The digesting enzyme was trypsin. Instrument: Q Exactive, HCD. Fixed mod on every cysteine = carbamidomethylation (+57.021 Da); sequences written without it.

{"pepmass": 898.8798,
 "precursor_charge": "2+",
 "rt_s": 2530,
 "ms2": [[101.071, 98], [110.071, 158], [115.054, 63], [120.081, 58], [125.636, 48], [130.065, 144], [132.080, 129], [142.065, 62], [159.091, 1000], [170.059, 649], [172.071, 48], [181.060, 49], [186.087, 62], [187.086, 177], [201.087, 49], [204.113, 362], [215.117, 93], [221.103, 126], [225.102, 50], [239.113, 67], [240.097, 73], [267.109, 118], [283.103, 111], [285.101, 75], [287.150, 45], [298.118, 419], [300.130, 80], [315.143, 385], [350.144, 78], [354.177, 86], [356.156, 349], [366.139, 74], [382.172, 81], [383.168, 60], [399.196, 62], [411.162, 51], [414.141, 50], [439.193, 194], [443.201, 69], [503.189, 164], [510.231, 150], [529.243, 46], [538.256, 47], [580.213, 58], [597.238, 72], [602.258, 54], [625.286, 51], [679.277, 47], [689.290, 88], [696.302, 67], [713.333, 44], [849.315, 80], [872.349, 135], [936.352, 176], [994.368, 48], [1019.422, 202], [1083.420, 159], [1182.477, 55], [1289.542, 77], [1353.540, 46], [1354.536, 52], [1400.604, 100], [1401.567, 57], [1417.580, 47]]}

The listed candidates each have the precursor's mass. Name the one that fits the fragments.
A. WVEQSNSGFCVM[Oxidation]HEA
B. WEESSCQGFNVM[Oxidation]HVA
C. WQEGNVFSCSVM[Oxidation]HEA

Answer: C, WQEGNVFSCSVM[Oxidation]HEA.

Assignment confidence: good
Fragment ions:
mz,ion
101.07,imm. Q
110.07,imm. H
120.08,imm. F
159.09,imm. W
172.07,internal-GN
201.09,y2-18
239.11,internal-HE-28
267.11,internal-HE
285.10,internal-M[Oxidation]H
287.15,a2
298.12,b2-17
315.14,b2
356.16,y3
414.14,internal-M[Oxidation]HE
439.19,y4-64
503.19,y4
538.26,y5-64
597.24,b5-18
602.26,y5
689.29,y6
696.30,b6-18
849.32,y7
872.35,y8-64
936.35,y8
1019.42,y9-64
1083.42,y9
1182.48,y10
1353.54,y12
1354.54,y12+i